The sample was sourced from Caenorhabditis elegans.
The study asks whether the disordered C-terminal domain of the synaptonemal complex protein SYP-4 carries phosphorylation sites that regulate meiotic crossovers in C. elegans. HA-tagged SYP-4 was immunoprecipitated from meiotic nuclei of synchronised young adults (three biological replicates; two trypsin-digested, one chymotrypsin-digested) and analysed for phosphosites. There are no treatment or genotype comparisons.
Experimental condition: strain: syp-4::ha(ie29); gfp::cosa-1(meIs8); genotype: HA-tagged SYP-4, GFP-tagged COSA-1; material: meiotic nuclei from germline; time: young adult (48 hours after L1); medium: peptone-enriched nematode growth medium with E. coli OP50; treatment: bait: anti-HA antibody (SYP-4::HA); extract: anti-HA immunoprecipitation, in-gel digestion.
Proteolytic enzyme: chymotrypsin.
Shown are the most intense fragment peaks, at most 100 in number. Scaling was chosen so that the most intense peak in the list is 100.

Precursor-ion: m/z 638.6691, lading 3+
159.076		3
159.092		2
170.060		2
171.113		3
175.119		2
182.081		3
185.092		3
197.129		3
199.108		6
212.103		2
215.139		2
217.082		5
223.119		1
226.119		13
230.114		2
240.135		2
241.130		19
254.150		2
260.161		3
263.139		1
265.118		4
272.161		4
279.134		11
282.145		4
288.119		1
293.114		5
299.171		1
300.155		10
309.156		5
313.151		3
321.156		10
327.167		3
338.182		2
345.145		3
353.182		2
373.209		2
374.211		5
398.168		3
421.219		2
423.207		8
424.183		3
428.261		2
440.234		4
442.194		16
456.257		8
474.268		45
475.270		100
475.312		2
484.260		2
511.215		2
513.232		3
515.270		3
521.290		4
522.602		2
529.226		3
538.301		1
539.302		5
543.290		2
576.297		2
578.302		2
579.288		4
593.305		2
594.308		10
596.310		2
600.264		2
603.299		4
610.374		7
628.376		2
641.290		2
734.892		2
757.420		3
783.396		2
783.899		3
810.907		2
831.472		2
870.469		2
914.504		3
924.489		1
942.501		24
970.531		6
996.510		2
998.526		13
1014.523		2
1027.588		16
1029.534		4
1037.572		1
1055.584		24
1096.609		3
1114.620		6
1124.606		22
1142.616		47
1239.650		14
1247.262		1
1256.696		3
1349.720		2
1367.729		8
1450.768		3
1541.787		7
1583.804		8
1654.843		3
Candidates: {"KTIREEGQISPQTDAQL": "almost certain, 99%"}
Modifications: none | Mass error: +0.0 ppm | Share of listed intensity explained: 33% | Cleavages seen: 9 of 16 | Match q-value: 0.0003 | Species: Caenorhabditis elegans | Residues whose order the peaks leave open: K1-E5, G7-Q8, P11-Q12, Q16-L17
Ions assigned: 260.161 y2; 628.376 b5; 757.420 b6; 942.501 b8; 1055.584 b9; 1142.616 b10; 1367.729 b12; 734.892 b13++; 1583.804 b14; 1654.843 b15; 924.489 b8-H2O; 1037.572 b9-H2O; 1124.606 b10-H2O; 1349.720 b12-H2O; 1450.768 b13-H2O; 783.396 b14-H2O++; 783.899 b14-NH3++; 914.504 a8; 1027.588 a9; 1114.620 a10; 288.119 int(TDA); 299.171 int(GQI); 309.156 int(PQT-H2O); 313.151 int(SPQ); 327.167 int(PQT); 442.194 int(PQTD); 513.232 int(PQTDA); 641.290 int(PQTDAQ)